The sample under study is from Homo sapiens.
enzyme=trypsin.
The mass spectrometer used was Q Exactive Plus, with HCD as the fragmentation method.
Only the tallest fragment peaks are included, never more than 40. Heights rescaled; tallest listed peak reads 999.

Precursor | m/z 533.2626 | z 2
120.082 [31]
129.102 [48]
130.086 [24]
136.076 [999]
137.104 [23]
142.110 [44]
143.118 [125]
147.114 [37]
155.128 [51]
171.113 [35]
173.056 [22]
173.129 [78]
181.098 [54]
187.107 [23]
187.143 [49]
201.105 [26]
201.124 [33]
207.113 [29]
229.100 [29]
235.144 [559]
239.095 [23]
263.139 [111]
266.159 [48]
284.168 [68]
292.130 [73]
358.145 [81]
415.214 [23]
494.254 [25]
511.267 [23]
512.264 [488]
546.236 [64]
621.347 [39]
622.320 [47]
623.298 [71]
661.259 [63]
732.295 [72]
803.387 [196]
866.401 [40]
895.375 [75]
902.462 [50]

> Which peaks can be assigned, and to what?
y1 155.13, y2 284.17, y3 415.21, y4 512.26, y6 803.39, y7 902.46, b2 263.14, y2-H2O 266.16, y4-H2O 494.25, y5-H2O 622.32, y5-NH3 623.30, a2 235.14, internal PM-CO 201.11, internal PM 229.10, internal YQ 292.13, internal PME 358.15, immonium Y 136.08

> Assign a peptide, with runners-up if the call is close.
YVYQPMEK[+8.0142]
Confidence: 0.99

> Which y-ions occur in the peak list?
y1, y2, y3, y4, y6 and y7.

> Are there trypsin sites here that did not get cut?
Missed sites: 0.

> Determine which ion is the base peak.
m/z 136.076 is due to immonium Y, that is, the immonium ion of tyrosine.

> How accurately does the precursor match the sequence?
Using the theoretical m/z of 533.2619, one obtains an error of +1.3 ppm.